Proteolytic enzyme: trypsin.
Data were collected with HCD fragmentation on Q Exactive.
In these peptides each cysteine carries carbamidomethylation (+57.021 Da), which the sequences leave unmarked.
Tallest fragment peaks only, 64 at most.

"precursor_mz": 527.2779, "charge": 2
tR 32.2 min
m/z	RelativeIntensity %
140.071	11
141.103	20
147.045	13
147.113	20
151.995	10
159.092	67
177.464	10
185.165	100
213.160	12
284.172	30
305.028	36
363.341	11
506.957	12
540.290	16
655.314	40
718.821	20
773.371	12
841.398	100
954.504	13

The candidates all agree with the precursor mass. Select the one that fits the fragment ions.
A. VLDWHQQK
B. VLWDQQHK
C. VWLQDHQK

It is B, VLWDQQHK. Matched fragment ions of the b and y series: 4 for A, 6 for B and 2 for C.

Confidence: 0.99
Matched peaks: y6 (841.398), a2 (185.165), immonium W (159.092), y5 (655.314), y2 (284.172), y1 (147.113), y4 (540.290), b2 (213.160)